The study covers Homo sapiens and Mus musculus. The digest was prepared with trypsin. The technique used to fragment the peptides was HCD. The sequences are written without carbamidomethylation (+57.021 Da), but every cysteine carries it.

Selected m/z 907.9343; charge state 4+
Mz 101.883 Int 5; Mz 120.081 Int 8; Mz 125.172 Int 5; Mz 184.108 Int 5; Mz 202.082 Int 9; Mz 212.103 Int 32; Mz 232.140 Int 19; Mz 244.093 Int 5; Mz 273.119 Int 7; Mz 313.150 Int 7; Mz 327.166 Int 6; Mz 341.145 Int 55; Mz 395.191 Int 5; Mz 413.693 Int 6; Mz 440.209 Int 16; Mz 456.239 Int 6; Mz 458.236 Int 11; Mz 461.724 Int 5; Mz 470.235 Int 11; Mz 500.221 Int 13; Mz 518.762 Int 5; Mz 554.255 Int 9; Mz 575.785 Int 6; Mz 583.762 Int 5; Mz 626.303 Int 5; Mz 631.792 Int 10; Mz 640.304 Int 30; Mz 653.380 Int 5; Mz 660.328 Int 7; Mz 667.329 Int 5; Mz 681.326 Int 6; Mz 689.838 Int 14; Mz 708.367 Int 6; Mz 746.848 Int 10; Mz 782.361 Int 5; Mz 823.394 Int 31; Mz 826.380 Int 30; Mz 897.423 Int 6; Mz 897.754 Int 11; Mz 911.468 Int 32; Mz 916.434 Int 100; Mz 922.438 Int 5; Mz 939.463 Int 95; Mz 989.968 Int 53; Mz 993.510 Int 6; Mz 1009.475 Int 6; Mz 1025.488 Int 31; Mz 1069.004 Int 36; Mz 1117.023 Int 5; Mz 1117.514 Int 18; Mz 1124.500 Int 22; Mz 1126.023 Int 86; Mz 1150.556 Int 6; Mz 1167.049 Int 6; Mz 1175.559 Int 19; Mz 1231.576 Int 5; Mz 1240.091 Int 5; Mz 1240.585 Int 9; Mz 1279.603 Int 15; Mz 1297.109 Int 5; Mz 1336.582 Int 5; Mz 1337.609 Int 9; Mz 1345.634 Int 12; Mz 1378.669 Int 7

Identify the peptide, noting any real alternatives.
GNDGRPTQLPNEVNSAFPLERPDWDYTTPEGR
Probability correct: 99%
Also possible: none close

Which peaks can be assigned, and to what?
916.43 -> y15²⁺ | 939.46 -> b9 | 1126.02 -> y19²⁺ | 341.15 -> internal-PNE | 989.97 -> y16²⁺ | 212.10 -> internal-PN | 911.47 -> a9 | 823.39 -> y7 | 1025.49 -> y17²⁺ | 640.30 -> b12²⁺ | 826.38 -> b8 | 1124.50 -> y9 | 1175.56 -> y20²⁺ | 232.14 -> y2 | 1117.51 -> y19-NH3²⁺ | 1279.60 -> b12 | 689.84 -> b13²⁺ | 500.22 -> b5 | 1345.63 -> y23²⁺ | 897.75 -> y23³⁺ iso1 | 458.24 -> y4 | 470.24 -> b9²⁺ | 631.79 -> b12-NH3²⁺ | 554.26 -> internal-PNEVN | 202.08 -> internal-NS | 120.08 -> Imm-F | 1378.67 -> b13 | 273.12 -> internal-NSA | 660.33 -> y6 | 897.42 -> y23³⁺ | 708.37 -> internal-PLERPD | 1167.05 -> y20-NH3²⁺ | 327.17 -> internal-PTQ | 681.33 -> b13-NH3²⁺ | 1150.56 -> b11 | 575.79 -> b11²⁺ | 413.69 -> b8²⁺ | 1336.58 -> y11 | 184.11 -> internal-PN-CO | 1297.11 -> y22²⁺ | 461.72 -> b9-NH3²⁺ | 518.76 -> b10²⁺ | 1117.02 -> y19-H2O²⁺ | 244.09 -> internal-NE | 1231.58 -> y21-NH3²⁺ | 922.44 -> b9-NH3

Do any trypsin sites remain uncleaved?
No, none.

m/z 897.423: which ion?
m/z 897.423 is assigned as y23³⁺, that is, the last 23 residues (PNEVNSAFPLERPDWDYTTPEGR), charge 3+.